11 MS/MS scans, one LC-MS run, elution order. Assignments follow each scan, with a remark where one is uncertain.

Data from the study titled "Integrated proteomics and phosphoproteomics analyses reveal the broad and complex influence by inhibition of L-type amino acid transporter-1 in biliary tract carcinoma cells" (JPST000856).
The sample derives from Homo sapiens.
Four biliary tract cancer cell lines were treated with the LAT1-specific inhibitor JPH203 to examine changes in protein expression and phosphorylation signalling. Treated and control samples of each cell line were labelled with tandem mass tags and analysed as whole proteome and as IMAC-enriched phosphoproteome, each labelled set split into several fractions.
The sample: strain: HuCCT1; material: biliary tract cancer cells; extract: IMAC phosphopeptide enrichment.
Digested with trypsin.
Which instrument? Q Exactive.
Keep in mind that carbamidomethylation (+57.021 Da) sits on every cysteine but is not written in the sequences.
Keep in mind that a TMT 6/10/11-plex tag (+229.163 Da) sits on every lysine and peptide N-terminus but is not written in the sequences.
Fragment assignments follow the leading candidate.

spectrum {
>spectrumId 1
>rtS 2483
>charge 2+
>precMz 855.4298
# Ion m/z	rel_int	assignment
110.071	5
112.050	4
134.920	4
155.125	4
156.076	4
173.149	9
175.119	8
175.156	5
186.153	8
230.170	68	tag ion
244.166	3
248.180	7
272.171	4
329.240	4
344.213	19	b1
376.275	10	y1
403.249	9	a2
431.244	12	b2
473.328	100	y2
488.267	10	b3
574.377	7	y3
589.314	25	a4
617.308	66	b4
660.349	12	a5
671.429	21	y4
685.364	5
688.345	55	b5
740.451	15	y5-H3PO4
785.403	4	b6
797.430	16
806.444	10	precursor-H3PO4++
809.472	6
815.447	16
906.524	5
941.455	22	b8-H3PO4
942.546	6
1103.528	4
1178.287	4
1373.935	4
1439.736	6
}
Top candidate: NSGEAPSS[Phospho]PTPK
Match confidence: 0.95
Modifications: phosphorylation on S8
Share of listed intensity explained: 77%
Backbone bonds with an ion: 10 of 11
Precursor neutral mass: 1708.845 Da

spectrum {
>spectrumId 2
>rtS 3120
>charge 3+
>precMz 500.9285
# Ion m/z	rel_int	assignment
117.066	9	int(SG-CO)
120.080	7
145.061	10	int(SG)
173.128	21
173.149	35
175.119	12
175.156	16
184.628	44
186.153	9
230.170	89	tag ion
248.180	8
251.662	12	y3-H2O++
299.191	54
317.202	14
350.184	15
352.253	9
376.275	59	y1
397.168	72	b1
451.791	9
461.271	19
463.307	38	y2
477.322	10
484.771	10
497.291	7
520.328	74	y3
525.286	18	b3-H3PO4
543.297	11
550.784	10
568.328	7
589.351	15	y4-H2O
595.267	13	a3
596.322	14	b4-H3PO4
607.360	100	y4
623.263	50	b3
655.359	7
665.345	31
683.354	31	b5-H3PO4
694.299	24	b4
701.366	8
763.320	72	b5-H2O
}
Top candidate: S[Phospho]PEASISGSK
Match confidence: 0.99
Modifications: phosphorylation on S1
Share of listed intensity explained: 65%
Backbone bonds with an ion: 7 of 9
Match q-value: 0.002
Precursor neutral mass: 1499.764 Da

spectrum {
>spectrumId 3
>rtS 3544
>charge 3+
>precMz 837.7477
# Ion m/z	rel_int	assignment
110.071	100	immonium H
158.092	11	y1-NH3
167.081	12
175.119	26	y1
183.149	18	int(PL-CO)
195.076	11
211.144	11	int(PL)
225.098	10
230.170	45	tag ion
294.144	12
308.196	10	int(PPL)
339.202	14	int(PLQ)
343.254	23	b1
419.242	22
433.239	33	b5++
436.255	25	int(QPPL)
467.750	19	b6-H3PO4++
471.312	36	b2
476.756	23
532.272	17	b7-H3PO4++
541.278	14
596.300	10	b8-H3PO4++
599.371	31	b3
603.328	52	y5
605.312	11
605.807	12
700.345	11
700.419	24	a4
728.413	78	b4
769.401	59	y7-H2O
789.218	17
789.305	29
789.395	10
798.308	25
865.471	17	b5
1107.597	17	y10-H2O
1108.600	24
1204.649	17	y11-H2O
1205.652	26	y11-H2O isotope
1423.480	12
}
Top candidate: LQQQ[Deamidated]HS[Phospho]EQPPLQPSPVMTR
Match confidence: 0.65
Precursor neutral mass: 2510.221 Da

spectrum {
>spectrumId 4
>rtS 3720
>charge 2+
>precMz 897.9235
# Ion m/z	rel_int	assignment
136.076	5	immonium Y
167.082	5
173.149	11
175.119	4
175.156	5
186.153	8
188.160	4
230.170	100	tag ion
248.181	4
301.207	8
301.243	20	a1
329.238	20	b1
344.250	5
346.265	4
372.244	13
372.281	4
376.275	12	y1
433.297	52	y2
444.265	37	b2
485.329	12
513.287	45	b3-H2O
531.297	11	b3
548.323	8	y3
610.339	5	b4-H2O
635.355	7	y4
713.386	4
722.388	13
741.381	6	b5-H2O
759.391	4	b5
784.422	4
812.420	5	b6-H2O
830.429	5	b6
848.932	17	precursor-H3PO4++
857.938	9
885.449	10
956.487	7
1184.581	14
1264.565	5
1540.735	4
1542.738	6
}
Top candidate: VDSPMAYS[Phospho]SN[Deamidated]GK
Match confidence: 0.90
Modifications: phosphorylation on S8 and deamidation on N10
Share of listed intensity explained: 69%
Backbone bonds with an ion: 9 of 11
Precursor neutral mass: 1793.832 Da

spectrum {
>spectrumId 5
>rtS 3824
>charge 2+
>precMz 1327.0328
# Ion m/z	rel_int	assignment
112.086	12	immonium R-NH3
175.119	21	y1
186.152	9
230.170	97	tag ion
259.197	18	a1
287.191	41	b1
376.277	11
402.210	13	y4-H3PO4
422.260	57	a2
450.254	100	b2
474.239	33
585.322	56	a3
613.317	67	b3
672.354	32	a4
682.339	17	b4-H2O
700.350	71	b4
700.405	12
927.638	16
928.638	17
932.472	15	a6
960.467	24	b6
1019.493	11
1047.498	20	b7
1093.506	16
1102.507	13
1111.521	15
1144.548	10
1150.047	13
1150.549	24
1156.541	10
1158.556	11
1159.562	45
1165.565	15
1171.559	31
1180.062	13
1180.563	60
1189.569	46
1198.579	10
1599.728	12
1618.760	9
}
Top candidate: GYYSPYSVSGS[Phospho]GS[Phospho]TAGSRTGS[Phospho]R
Match confidence: 0.15
Other contenders: GYYSPYSVS[Phospho]GSGS[Phospho]TAGSRTGS[Phospho]R (0.15); GYYSPYSVS[Phospho]GS[Phospho]GSTAGSRTGS[Phospho]R (0.15); GYYSPYSVSGS[Phospho]GS[Phospho]TAGSRT[Phospho]GSR (0.10)
Positional isomers that this scan does not fully resolve.
Precursor neutral mass: 2652.051 Da

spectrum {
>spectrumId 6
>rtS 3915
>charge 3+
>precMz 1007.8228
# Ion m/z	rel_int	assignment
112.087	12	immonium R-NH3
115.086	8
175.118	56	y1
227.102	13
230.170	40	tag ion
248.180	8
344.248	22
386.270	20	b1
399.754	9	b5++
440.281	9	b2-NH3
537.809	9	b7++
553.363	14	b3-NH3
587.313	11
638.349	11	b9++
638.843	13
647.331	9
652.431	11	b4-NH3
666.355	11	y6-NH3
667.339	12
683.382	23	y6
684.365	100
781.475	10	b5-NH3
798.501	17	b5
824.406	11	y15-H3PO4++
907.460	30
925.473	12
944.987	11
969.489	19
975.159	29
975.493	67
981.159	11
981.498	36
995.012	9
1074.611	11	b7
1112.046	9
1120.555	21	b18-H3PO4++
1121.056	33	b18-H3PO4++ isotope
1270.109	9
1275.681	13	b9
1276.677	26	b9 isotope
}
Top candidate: RALVEFESNPEETREPGS[Phospho]PPSVQR at M+1
Match confidence: 0.65
Other contenders: RALVEFESNPEET[Phospho]REPGSPPSVQR at M+1 (0.25)
Positional isomers that this scan does not fully resolve.
Precursor neutral mass: 3020.447 Da (M+1 peak)

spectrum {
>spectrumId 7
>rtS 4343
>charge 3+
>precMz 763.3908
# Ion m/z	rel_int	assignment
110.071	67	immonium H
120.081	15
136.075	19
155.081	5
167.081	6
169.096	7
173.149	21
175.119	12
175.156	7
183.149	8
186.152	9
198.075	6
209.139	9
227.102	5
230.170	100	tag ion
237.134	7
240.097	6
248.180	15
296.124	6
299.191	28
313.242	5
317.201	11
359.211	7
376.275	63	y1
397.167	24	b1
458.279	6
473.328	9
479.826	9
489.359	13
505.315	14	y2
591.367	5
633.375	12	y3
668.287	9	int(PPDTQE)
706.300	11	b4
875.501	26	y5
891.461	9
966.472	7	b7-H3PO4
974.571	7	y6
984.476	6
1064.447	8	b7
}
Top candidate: S[Phospho]PPDTQEIHVIEQEK
Match confidence: 0.98
Modifications: phosphorylation on S1
Share of listed intensity explained: 56%
Backbone bonds with an ion: 8 of 14
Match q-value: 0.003
Precursor neutral mass: 2287.151 Da

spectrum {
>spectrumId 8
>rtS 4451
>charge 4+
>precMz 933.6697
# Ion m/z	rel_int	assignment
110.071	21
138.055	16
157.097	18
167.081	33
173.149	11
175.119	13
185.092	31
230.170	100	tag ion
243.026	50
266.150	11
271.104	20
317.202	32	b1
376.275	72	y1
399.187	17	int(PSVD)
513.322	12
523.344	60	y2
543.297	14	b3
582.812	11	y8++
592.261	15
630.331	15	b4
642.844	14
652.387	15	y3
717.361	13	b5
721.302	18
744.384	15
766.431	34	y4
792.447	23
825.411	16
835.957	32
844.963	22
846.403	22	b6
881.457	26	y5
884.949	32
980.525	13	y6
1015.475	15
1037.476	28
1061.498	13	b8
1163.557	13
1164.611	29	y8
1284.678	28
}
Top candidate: SPESSESQTS[Phospho]QSESRATT[Phospho]PSLPSVDNEFK at M+1
Match confidence: 0.10
Other contenders: SPESSESQTSQSES[Phospho]RATT[Phospho]PSLPSVDNEFK at M+1 (0.10); SPESSESQTSQS[Phospho]ESRATT[Phospho]PSLPSVDNEFK at M+1 (0.10); SPESSESQTSQSESRATT[Phospho]PS[Phospho]LPSVDNEFK at M+1 (0.05)
Positional isomers that this scan does not fully resolve.
Precursor neutral mass: 3730.650 Da (M+1 peak)

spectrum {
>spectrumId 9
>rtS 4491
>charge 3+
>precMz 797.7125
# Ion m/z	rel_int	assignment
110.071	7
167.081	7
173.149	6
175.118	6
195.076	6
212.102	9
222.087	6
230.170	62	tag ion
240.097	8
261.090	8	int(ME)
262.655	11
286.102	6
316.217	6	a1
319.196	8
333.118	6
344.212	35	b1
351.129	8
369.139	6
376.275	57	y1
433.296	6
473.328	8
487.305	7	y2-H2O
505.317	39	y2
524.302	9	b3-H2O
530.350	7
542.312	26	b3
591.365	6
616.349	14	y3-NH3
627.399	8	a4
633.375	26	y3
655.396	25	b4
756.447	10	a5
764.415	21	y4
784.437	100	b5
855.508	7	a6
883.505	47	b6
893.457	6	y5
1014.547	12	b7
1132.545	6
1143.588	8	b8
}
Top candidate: NPTLEVMETSS[Phospho]EMQEK
Match confidence: 0.40
Other contenders: NPTLEVMETS[Phospho]SEMQEK (0.35); NPTLEVMET[Phospho]SSEMQEK (0.25)
Positional isomers that this scan does not fully resolve.
Precursor neutral mass: 2390.116 Da

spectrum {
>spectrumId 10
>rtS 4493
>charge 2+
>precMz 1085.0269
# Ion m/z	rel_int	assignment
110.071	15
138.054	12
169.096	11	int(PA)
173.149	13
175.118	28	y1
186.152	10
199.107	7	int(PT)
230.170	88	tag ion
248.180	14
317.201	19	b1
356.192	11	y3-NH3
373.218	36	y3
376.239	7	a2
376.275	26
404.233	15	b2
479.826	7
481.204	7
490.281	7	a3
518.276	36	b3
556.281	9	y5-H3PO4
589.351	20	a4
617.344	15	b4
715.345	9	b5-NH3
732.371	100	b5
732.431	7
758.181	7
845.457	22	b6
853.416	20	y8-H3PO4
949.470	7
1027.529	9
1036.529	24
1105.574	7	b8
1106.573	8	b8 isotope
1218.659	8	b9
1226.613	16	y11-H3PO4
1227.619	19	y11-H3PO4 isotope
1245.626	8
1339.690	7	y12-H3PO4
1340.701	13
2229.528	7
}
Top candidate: SSNVDLPYIPAENS[Phospho]PTR
Match confidence: 0.99
Modifications: phosphorylation on S14
Share of listed intensity explained: 74%
Backbone bonds with an ion: 10 of 16
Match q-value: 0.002
Precursor neutral mass: 2168.039 Da

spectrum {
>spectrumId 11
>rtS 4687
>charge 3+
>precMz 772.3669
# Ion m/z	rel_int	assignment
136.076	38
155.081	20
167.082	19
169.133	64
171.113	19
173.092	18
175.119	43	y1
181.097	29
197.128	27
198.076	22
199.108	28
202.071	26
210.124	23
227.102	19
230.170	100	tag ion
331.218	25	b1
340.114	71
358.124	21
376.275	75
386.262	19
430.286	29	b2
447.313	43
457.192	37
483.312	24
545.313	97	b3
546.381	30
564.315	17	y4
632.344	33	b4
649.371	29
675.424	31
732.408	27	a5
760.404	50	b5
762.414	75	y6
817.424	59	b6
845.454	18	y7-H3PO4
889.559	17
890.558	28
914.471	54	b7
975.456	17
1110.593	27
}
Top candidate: TVDSQGPTPVCT[Phospho]PTFLER at M+1
Match confidence: 0.90
Other contenders: TVDSQGPT[Phospho]PVCTPTFLER at M+1 (0.05)
Positional isomers that this scan does not fully resolve.
Modifications: phosphorylation on T12
Share of listed intensity explained: 43%
Backbone bonds with an ion: 10 of 17
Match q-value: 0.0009
Precursor neutral mass: 2314.079 Da (M+1 peak)